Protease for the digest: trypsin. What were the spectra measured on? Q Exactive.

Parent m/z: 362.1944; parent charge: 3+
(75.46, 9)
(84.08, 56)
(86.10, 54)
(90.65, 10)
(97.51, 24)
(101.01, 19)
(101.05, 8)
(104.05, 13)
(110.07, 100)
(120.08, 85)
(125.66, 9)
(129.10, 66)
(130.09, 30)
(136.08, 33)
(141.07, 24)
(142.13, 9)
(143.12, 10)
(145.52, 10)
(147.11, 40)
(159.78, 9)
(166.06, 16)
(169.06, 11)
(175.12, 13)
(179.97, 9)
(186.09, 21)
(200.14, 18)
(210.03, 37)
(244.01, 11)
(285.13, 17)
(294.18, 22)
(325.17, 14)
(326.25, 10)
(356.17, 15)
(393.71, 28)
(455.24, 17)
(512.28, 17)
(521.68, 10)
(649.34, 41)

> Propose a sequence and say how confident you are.
ANIHHFAFK, probability 99%

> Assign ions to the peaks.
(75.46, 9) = ?
(84.08, 56) = Imm-K-17
(86.10, 54) = Imm-L/I
(90.65, 10) = ?
(97.51, 24) = ?
(101.01, 19) = ?
(101.05, 8) = ?
(104.05, 13) = ?
(110.07, 100) = Imm-H
(120.08, 85) = Imm-F
(125.66, 9) = ?
(129.10, 66) = y1-18
(130.09, 30) = y1-17
(136.08, 33) = ?
(141.07, 24) = ?
(142.13, 9) = ?
(143.12, 10) = ?
(145.52, 10) = ?
(147.11, 40) = y1
(159.78, 9) = ?
(166.06, 16) = ?
(169.06, 11) = b2-17
(175.12, 13) = ?
(179.97, 9) = ?
(186.09, 21) = b2
(200.14, 18) = ?
(210.03, 37) = ?
(244.01, 11) = ?
(285.13, 17) = HF internal
(294.18, 22) = y2
(325.17, 14) = y5(2+)
(326.25, 10) = ?
(356.17, 15) = HFA internal
(393.71, 28) = y6(2+)
(455.24, 17) = ?
(512.28, 17) = y4
(521.68, 10) = ?
(649.34, 41) = y5

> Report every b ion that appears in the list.
b2.

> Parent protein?
Putative 50S ribosomal protein L16 (C3747_101g14, A0A2V2X0U1, Trypanosoma cruzi), residues 105 to 113.

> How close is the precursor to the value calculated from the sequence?
The m/z calculates to 362.1944, so the error is 0.0 ppm.